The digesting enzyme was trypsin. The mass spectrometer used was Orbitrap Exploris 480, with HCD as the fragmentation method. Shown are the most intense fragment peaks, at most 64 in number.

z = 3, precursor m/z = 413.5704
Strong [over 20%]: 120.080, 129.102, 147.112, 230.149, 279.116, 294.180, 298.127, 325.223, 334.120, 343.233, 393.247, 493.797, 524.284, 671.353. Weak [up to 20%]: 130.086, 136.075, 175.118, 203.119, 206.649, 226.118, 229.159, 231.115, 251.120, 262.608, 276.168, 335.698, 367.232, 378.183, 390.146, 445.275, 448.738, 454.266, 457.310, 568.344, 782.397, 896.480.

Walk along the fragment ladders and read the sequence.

The precursor, m/z 413.5704 with charge state 3+, has neutral mass 1237.689 Da.

The y ladder begins at 19.018 (water plus a proton) and is read from the C-terminus:
y1 147.112: +128.094 = K
y2 294.180: +147.068 = F
y3 393.247: +99.067 = V
y4 524.284: +131.037 = M
y5 671.353: +147.069 = F
y7 896.480: +225.127 = perhaps P + Q (order unknown)
From the end of the y ladder to the whole peptide (MH+): 342.22 = a gap that this step does not resolve

Reading from the N-terminal end, the b series starts at a proton (1.007):
b2 230.149: +229.142 = perhaps K + T (order unknown)
b3 343.233: +113.084 = L/I
b5 568.344: +225.111 = perhaps P + Q (order unknown)

Result: [229.142 Da]L[225.111 Da]FMVFK, incomplete where a mass is shown. Leu and Ile weigh the same, so both are written L.

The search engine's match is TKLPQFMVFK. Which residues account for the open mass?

229.142: TK, 229.143 by calculation
225.111: PQ, 225.111 by calculation
The peptide's calculated mass is 1237.689 Da.

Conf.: 99%
Fragment matches:
120.08 Imm-F
129.10 y1-H2O
294.18 y2
147.11 y1
393.25 y3
524.28 y4
343.23 b3
671.35 y5
230.15 b2
279.12 internal FM
325.22 b3-H2O
203.12 internal MV-CO
226.12 internal PQ
130.09 y1-NH3
251.12 internal FM-CO
448.74 y7²⁺
231.12 internal MV
276.17 y2-H2O
782.40 y6-NH3
568.34 b5
378.18 internal FMV
896.48 y7